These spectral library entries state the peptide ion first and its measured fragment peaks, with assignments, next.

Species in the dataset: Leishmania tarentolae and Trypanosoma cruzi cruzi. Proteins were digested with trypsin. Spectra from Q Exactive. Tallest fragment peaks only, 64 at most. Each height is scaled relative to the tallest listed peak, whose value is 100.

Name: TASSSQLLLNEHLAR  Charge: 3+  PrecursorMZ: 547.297
127.09	2	?
129.07	7	?
129.10	2	?
131.08	2	AS-CO internal
145.10	100	a2
147.08	6	SS-CO internal
157.06	4	SS-H2O internal
159.08	3	AS internal
173.09	43	b2
175.07	9	SS internal
175.12	11	y1
198.09	3	SQ-H2O internal
199.18	4	LL-CO internal
200.04	5	?
214.16	2	QL-CO internal
216.10	14	SQ internal
226.08	3	NE-H2O internal
227.17	4	LL internal
228.13	1	LN internal
232.01	5	?
235.31	1	?
242.11	4	b3-H2O
242.15	3	QL internal
244.09	4	NE internal
246.16	9	y2
260.12	4	b3
261.12	2	?
267.11	2	EH internal
279.13	2	?
285.12	2	SSQ-H2O internal
302.05	5	?
303.13	3	SSQ internal
304.05	3	?
329.15	2	b4-H2O
329.18	7	SQL internal
330.18	2	?
354.14	2	?
359.24	5	y3
372.15	4	?
390.16	3	SSSQ internal
467.22	2	?
475.25	2	?
496.30	12	y4
503.25	4	?
526.22	1	?
625.34	8	y5
739.39	21	y6
852.47	23	y7
965.55	23	y8
1078.64	9	y9
1442.02	2	?
Assignment confidence: confident, 99%

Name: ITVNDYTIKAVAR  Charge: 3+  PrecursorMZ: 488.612
128.11	5	?
129.10	12	?
135.67	5	?
136.08	24	immonium Y
142.12	34	?
173.13	68	TV-CO internal
178.05	9	?
187.14	64	a2
197.09	6	?
197.13	17	b2-H2O
201.12	25	TV internal
210.03	16	?
214.12	9	VN internal
215.14	29	b2
230.08	14	ND internal
246.16	10	y2
279.10	8	DY internal
321.02	6	?
328.55	6	?
329.14	16	VND internal
345.22	14	y3
379.74	7	y7++
393.14	12	NDY internal
394.16	6	?
416.26	49	y4
461.28	41	y8++
476.18	9	?
494.19	7	NDYT internal
509.79	8	y9-H2O++
518.79	24	y9++
544.36	59	y5
567.30	7	y10-NH3++
575.81	100	y10++
625.35	59	y11++
657.44	45	y6
666.85	8	?
675.88	47	y12++
680.86	9	?
758.49	62	y7
921.55	37	y8
1036.58	31	y9
1150.62	54	y10
Assignment confidence: confident, 99%

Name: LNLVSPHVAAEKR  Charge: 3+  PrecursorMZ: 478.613
110.07	19	immonium H
115.09	10	?
116.02	11	?
128.63	10	?
129.10	16	?
167.06	12	?
175.12	19	y1
178.05	14	?
183.11	26	?
200.14	42	a2
209.14	12	HV-CO internal
210.03	40	?
211.11	36	b2-NH3
223.06	10	?
228.13	83	b2
229.05	10	?
235.12	22	PH internal
237.13	15	HV internal
239.09	23	?
250.00	17	?
296.20	11	?
303.21	37	y2
304.14	16	SPH-H2O internal
322.15	14	SPH internal
327.20	11	NLV internal
334.19	15	PHV internal
355.07	13	?
395.26	24	?
405.22	9	?
405.73	100	y7++
454.26	97	y8++
488.77	18	y9-H2O++
497.78	65	y9++
503.29	12	y4
547.31	32	y10++
574.33	81	y5
603.85	46	y11++
660.88	15	y12++
673.39	68	y6
799.41	12	?
810.45	17	y7
845.48	15	?
907.51	42	y8
946.53	15	?
994.55	45	y9
1082.77	11	?
Assignment confidence: confident, 99%

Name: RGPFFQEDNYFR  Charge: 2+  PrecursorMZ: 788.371
110.07	16	?
112.09	24	immonium R-NH3
115.09	7	?
120.08	53	immonium F
127.09	24	GP-CO internal
129.10	8	?
129.11	7	a1
136.08	43	immonium Y
140.08	9	?
155.08	30	GP internal
157.11	35	y1-H2O
158.09	11	y1-NH3
169.11	7	?
175.12	100	y1
178.05	19	?
190.10	7	?
197.10	14	b2-NH3
207.11	7	?
210.03	23	?
251.15	12	?
271.24	7	?
284.14	8	?
302.15	15	GPF internal
305.16	20	y2-NH3
322.19	9	y2
458.26	10	b4
599.29	81	y4
714.32	13	y5
733.38	10	b6
779.86	24	p-NH3++
977.45	70	b8
1091.49	17	b9
1110.49	11	?
1118.49	16	y8
1254.55	16	b10
1373.64	18	?
1401.62	19	b11
1419.63	17	y11
Assignment confidence: confident, 99%

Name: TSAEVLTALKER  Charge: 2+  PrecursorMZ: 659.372
92.02	15	?
97.51	10	?
101.07	24	?
116.07	8	?
129.10	41	?
136.08	6	?
143.08	6	?
145.10	8	TA-CO internal
159.08	5	SA internal
161.09	19	a2
171.08	22	b2-H2O
173.09	9	TA internal
175.12	20	y1
176.02	9	?
178.05	21	?
187.14	37	?
189.09	14	b2
201.09	19	AE internal
206.80	5	?
210.02	28	?
212.04	15	?
215.14	12	?
229.12	5	EV internal
242.11	35	b3-H2O
252.27	5	?
260.12	16	b3
288.12	9	SAE internal
300.15	12	AEV internal
310.18	7	?
361.17	5	a4
371.16	11	b4-H2O
389.17	42	b4
399.17	6	?
415.76	7	y7++
432.26	10	y3
465.29	10	y8++
470.22	7	b5-H2O
488.23	18	b5
492.22	7	?
513.93	15	?
529.81	11	y9++
543.75	15	?
545.34	14	y4
565.33	21	y10++
599.84	6	y11-H2O++
605.31	13	?
608.84	10	y11++
616.38	27	y5
650.36	6	p-H2O++
650.87	5	?
717.42	79	y6
734.35	8	?
791.37	41	?
830.37	8	?
830.51	100	y7
862.41	15	?
880.41	5	?
929.58	55	y8
976.45	32	?
1058.62	29	y9
1059.46	11	?
1087.49	7	?
1104.50	17	?
1129.66	29	y10
Assignment confidence: confident, 99%

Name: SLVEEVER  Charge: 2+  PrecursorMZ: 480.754
68.12	14	?
68.12	7	?
72.08	38	immonium V
86.10	30	immonium L/I
87.06	11	?
97.51	27	?
105.54	7	?
166.64	7	?
173.13	100	a2
175.12	17	y1
184.01	9	?
197.34	7	?
197.55	8	?
201.12	67	b2
210.03	30	?
214.37	8	?
216.03	8	?
229.12	10	VE internal
275.29	8	?
373.22	10	?
403.23	9	y3
410.31	11	?
532.27	22	y4
535.30	9	?
572.15	9	?
661.31	62	y5
760.38	49	y6
Assignment confidence: confident, 99%